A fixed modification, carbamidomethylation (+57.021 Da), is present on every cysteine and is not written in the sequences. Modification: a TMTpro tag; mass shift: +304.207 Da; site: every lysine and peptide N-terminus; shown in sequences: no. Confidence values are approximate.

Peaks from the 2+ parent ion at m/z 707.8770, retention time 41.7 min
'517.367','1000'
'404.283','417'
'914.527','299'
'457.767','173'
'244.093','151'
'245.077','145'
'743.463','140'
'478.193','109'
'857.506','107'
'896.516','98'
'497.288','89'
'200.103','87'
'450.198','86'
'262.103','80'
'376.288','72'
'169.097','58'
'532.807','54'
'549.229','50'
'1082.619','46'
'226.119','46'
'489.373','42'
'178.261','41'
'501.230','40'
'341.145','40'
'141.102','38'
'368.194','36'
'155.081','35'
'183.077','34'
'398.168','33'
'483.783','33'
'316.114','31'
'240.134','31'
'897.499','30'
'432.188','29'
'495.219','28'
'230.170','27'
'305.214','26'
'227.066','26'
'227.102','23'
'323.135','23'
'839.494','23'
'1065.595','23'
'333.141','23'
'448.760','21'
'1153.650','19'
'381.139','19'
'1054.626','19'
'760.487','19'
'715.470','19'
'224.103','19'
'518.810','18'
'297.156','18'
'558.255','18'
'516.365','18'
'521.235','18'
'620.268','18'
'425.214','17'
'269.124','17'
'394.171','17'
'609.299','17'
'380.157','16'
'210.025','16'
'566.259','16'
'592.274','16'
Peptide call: VIPENGPAAQD (confidence 0.99)
Mods: only the fixed ones; Chemical formula: C55[13C]7H100N14[15N]2O21; Theoretical neutral mass: 1413.7424 Da; Precursor mass error: -2.1 ppm; Share of listed intensity explained: 77%; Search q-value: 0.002; Protein: 2-oxoglutarate dehydrogenase complex component E1 (Ogdh, Q60597); Residues: 884-894; Organism: Mus musculus; Neutral mass: 1413.739 Da; Specificity: one end was not made by the enzyme
Labelled peaks:
141.102 int(PA-CO)
155.081 int(GP)
169.097 int(PA)
200.103 int(AQ)
226.119 int(GPA)
227.102 int(PE)
240.134 int(PAA)
244.093 y2-H2O
245.077 y2-NH3
262.103 y2
269.124 int(NGP)
297.156 int(GPAA)
305.214 whole tag
316.114 y3-NH3
323.135 int(PEN-H2O)
333.141 y3
341.145 int(PEN)
368.194 int(PAAQ)
376.288 a1
398.168 int(PENG)
404.283 b1
489.373 a2
495.219 int(PENGP)
501.230 y5
517.367 b2
558.255 y6
566.259 int(PENGPA)
715.470 a4
743.463 b4
839.494 b5-H2O
857.506 b5
896.516 b6-H2O
897.499 b6-NH3
914.527 b6
1054.626 a8
1065.595 b8-NH3
1082.619 b8
1153.650 b9

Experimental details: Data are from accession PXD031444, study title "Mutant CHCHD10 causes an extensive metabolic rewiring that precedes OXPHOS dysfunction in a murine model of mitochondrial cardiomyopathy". Sample: Mus musculus. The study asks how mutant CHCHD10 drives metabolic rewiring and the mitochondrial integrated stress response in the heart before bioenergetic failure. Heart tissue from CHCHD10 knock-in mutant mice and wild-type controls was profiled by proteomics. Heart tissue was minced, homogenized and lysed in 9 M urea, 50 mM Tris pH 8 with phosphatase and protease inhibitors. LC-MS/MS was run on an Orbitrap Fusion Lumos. Recorded for this sample: material: heart. Proteins were subjected to digestion with trypsin. Measured on Orbitrap Fusion Lumos (HCD).